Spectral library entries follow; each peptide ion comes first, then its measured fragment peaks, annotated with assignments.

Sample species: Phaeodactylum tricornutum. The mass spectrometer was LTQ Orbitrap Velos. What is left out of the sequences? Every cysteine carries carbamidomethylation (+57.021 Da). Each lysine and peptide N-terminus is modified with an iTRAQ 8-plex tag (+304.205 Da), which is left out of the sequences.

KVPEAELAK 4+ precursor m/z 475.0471
102.055	9	imm. E
145.109	5	?
147.110	5	?
153.106	6	?
153.111	6	?
157.097	5	?
158.081	5	?
159.104	5	?
162.114	5	?
199.107	6	internal PE-CO
201.183	11	?
203.183	9	?
205.190	6	?
219.194	18	?
221.195	10	?
223.201	6	?
227.103	18	internal PE
261.680	7	y2++
298.140	12	internal PEA
369.255	32	b1++
371.227	6	?
396.843	6	?
404.793	11	?
418.289	10	?
418.791	77	b2++
427.183	16	internal PEAE
441.918	5	?
451.314	59	y1
517.843	5	?
522.352	54	y2
531.340	6	?
531.838	44	b4++
553.359	7	?
567.358	36	b5++
617.880	17	?
631.378	15	?
631.878	100	b6++
635.437	12	y3
688.421	11	b7++
836.575	8	b2
Estimated confidence: almost certain

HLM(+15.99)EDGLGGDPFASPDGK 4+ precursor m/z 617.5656
185.092	7	internal SP
201.183	9	?
203.183	4	?
213.087	7	internal DP
217.133	11	internal PF-CO
219.194	13	?
221.195	4	?
245.128	4	internal PF
360.713	33	y4++
404.228	6	y5++
442.271	6	b1
451.316	9	y1
473.734	5	b5++
481.567	9	?
502.244	22	b6++
508.339	18	y2
535.809	4	?
544.788	13	?
555.355	4	b2
558.786	15	b7++
571.326	10	?
587.297	11	b8++
615.807	7	b9++
623.366	18	y3
641.322	9	?
644.860	14	?
664.316	6	b10-H2O++
672.821	6	?
673.321	100	b10++
684.398	6	?
692.371	6	?
720.419	32	y4
721.849	6	b11++
740.943	5	?
798.411	9	?
807.452	11	y5
878.490	5	y6
1003.477	4	b6
1281.636	5	b10-CH4SO
1345.635	13	b10
Estimated confidence: almost certain

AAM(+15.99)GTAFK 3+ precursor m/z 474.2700
110.071	13	?
141.093	13	?
153.106	14	?
153.111	24	?
157.097	55	?
158.081	69	?
159.104	43	?
160.088	30	?
161.110	79	?
162.094	47	?
162.114	100	?
163.098	50	?
163.111	18	?
201.183	32	?
219.194	41	?
221.194	17	?
297.663	30	?
299.695	17	y2++
305.214	15	cleaved tag
322.233	13	?
351.724	12	?
353.695	22	?
367.692	40	?
369.259	13	?
376.247	18	b1
376.697	15	?
389.213	47	?
403.210	17	?
446.935	24	?
447.284	40	b2
451.315	99	y1
468.267	34	precursor-H2O+++
508.337	20	?
594.319	23	b3
598.383	87	y2
669.420	41	y3
734.377	16	b5-H2O
752.387	13	b5
823.425	18	b6
827.491	14	y5
Estimated confidence: almost certain

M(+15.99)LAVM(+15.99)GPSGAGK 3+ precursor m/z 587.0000
147.110	10	?
157.097	21	?
162.114	15	?
201.183	19	?
203.184	14	?
219.194	31	?
221.195	15	?
224.103	14	internal GPS-H2O
242.114	12	internal GPS
283.170	10	?
318.687	31	?
368.221	25	?
410.744	56	y6++
430.250	13	y7-H2O++
439.255	44	y7++
441.739	20	?
451.315	29	y1
452.246	20	b1
470.249	13	?
508.337	81	y2
512.773	23	y8++
553.288	12	?
554.610	14	?
565.330	28	b2
579.374	37	y3
580.988	13	precursor-H2O+++
636.361	55	b3
636.402	50	y4
680.738	27	?
723.428	46	y5
733.436	16	?
735.436	100	b4
818.471	23	b5-CH4SO
820.481	32	y6
875.495	17	b6-CH4SO
877.502	59	y7
882.471	70	b5
939.493	60	b6
1024.539	11	y8
1962.044	16	?
Estimated confidence: highly likely